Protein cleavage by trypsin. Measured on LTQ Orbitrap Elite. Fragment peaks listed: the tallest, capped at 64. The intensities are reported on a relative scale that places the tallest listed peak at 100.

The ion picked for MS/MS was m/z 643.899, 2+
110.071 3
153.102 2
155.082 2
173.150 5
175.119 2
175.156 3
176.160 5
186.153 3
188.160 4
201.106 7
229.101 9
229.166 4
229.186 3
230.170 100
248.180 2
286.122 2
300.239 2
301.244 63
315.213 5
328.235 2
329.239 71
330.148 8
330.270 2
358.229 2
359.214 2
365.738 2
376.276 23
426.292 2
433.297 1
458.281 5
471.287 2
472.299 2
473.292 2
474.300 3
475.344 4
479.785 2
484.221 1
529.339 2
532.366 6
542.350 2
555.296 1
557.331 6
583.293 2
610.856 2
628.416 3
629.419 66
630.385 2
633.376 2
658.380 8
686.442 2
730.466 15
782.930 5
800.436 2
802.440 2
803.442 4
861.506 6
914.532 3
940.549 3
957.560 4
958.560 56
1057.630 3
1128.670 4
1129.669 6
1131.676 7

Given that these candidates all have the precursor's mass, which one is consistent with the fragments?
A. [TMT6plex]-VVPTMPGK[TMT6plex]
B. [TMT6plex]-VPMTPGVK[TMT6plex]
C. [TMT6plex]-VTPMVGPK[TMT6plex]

B, [TMT6plex]-VPMTPGVK[TMT6plex].

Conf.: confident
Explained peaks: 376.276 (y1+); 475.344 (y2+); 532.366 (y3+); 629.419 (y4+); 315.213 (y4++); 730.466 (y5+); 365.738 (y5++); 861.506 (y6+); 958.560 (y7+); 479.785 (y7++); 329.239 (b1+); 426.292 (b2+); 557.331 (b3+); 658.380 (b4+); 940.549 (y7-H2O+); 301.244 (a1+); 529.339 (a3+); 630.385 (a4+); 155.082 (internal PG); 201.106 (internal PM-CO); 229.101 (internal PM); 330.148 (internal PMT); 484.221 (internal PMTPG); 583.293 (internal PMTPGV); 230.170 (intact tag)